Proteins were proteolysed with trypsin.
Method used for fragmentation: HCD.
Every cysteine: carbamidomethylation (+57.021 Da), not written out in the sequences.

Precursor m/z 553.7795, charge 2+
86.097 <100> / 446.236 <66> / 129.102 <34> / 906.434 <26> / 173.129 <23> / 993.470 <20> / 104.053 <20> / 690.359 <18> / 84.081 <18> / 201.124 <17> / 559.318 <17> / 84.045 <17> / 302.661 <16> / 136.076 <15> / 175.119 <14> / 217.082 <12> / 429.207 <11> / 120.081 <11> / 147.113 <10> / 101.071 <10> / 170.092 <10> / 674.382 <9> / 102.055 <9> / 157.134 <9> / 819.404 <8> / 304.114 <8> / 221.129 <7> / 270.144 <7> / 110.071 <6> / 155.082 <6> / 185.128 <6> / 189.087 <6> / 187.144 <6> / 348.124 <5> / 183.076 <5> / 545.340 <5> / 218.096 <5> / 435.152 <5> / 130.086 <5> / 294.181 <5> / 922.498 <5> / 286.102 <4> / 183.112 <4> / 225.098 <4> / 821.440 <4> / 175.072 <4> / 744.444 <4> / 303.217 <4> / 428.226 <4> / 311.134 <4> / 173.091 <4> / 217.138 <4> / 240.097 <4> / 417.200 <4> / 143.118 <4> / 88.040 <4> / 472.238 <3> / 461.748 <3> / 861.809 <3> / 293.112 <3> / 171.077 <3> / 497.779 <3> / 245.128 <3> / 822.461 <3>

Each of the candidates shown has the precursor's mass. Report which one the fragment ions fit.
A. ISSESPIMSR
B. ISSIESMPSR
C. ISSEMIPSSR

ISSEMIPSSR, option C. Matches among the b and y ions: 7 for A, 5 for B and 9 for C.

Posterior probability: 0.99
Ions assigned: y1 175.119; y4 446.236; y5 559.318; y6 690.359; y7 819.404; y8 906.434; y9 993.470; b2 201.124; b4 417.200; y4-H2O 428.226; y4-NH3 429.207; b2-H2O 183.112; b3-H2O 270.144; a2 173.129; internal-SS 175.072; internal-SE-CO 189.087; internal-SE 217.082; internal-SSE-H2O 286.102; internal-SSE 304.114; internal-SEM 348.124; internal-SSEM 435.152; imm. E-H2O 84.045; imm. L/I 86.097; imm. E 102.055; imm. M 104.053